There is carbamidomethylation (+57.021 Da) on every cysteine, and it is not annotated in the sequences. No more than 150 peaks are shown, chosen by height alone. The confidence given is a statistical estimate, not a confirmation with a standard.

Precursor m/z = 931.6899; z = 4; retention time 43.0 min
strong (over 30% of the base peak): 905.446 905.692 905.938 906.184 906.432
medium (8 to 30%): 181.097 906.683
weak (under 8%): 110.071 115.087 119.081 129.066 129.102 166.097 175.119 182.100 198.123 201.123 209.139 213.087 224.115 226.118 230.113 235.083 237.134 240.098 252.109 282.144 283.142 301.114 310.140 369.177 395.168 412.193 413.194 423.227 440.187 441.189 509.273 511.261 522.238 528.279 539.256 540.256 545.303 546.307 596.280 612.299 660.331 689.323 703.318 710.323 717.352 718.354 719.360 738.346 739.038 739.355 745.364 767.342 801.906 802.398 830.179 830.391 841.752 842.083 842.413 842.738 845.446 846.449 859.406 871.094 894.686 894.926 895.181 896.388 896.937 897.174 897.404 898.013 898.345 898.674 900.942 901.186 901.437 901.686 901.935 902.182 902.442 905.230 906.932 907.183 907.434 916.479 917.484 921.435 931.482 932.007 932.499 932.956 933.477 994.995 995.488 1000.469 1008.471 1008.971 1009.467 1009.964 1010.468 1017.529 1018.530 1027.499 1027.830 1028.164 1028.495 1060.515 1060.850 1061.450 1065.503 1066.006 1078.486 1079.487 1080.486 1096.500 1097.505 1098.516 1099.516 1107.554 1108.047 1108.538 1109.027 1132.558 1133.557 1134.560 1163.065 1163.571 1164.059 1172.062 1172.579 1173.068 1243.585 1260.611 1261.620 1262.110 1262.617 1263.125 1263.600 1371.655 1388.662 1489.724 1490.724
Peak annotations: no assignments
Shortlist: no reliable match
Measured neutral mass: 3722.730 Da

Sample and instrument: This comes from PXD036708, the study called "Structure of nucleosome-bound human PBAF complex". In terms of species, the sample is from Homo sapiens. Structural study of the recombinant 13-subunit human PBAF chromatin remodeling complex bound to an in vitro acetylated nucleosome in the ADP-BeF3 state. Cross-linking mass spectrometry of the PBAF-nucleosome complex supported cryo-EM model building; the three runs are repeat injections of one cross-linked sample. Sample conditions: strain: Expi293F; material: purified recombinant PBAF complex bound to acetylated nucleosome; treatment: DSS cross-linking with ADP-BeF3. Enzyme: trypsin. MS2 spectra: HCD, acquired on Q Exactive.